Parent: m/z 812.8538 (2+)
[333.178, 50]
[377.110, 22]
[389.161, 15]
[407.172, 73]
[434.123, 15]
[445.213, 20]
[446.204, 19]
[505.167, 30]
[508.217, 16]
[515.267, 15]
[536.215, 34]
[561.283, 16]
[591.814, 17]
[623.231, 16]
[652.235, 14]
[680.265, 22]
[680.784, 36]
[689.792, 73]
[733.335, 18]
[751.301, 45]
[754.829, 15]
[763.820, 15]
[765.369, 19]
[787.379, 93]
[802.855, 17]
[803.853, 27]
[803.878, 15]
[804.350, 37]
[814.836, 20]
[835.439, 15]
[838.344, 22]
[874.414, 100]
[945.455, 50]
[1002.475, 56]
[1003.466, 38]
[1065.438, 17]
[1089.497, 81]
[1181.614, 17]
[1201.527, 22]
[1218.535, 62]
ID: VFC[Carbamidomethyl]ESGASPEEVADK (prob. 99%)
Chemical formula: C68H105N17O27S; Calculated monoisotopic mass: 1623.7087 Da; Mass error: -9.6 ppm; Backbone bonds with an ion: 9 of 14; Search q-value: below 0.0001; Protein: Threonine synthase-like 1 (THNSL1, Q8IYQ7); Species: Homo sapiens; Neutral mass: 1623.693 Da; Order not shown by the fragments: V1-F2, P9-E10, E11-V12, A13-K15
Matched peaks: 333.178 is y3; 377.110 is internal-C[Carbamidomethyl]ES; 389.161 is b3-H2O; 407.172 is b3; 508.217 is a4; 536.215 is b4; 561.283 is y5; 680.265 is b6; 680.784 is y13-H2O^2+; 689.792 is y13^2+; 751.301 is b7; 787.379 is y7; 803.853 is precursor-H2O^2+; 804.350 is precursor-NH3^2+; 838.344 is b8; 874.414 is y8; 945.455 is y9; 1002.475 is y10; 1089.497 is y11; 1201.527 is y12-NH3; 1218.535 is y12

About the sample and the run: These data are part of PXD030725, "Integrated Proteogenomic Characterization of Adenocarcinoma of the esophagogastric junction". The sample originates from Homo sapiens. Recorded for this sample: material: esophagogastric junction tissue. Digestion was done with trypsin. Note that the instrument was autoflex.